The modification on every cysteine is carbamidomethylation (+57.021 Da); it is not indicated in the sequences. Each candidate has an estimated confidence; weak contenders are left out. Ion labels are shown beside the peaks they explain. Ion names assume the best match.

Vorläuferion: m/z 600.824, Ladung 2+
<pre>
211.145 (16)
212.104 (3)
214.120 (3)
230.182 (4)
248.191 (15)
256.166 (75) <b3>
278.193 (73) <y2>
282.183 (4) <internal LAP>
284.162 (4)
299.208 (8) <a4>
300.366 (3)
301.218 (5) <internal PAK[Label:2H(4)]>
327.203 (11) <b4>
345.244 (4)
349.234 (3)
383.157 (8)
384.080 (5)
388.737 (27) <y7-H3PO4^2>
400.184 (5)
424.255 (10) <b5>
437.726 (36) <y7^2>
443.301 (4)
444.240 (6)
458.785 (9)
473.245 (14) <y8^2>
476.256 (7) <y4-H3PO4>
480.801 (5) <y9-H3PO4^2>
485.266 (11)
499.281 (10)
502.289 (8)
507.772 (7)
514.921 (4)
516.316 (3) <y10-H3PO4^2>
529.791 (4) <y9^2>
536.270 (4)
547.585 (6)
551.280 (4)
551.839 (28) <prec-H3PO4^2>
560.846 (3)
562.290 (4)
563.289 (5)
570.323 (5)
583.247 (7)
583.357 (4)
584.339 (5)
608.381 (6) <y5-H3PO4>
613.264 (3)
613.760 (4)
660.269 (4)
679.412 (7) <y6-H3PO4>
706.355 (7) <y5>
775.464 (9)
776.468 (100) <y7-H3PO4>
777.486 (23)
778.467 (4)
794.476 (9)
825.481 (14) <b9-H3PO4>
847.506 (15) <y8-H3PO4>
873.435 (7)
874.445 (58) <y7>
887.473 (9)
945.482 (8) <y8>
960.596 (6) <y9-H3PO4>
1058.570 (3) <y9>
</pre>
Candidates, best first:
* AALAPAK[Label:2H(4)]ES[Phospho]PR[Label:13C(6)] | high, 99%
Intensity explained: 68%; Backbone bonds with an ion: 6 of 10; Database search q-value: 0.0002; Source protein: Treacle protein (TCOF1, Q13428); Observed mass: 1199.633 Da; Residues the ladder does not order: K7-S9, P10-R11

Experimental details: This one is from Homo sapiens. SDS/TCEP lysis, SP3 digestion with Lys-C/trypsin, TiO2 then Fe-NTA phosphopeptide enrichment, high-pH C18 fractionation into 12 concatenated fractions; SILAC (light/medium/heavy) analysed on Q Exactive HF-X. Conditions of this sample: strain: Jurkat (CD22BBz CAR clone) co-incubated with NALM6; material: cells; time: 15 min co-incubation; extract: phosphopeptides (TiO2 and Fe-NTA enrichment); fraction: high pH fraction 11. Enzyme used for proteolysis: trypsin. For these measurements the instrument was Q Exactive HF-X and fragmentation was done by HCD.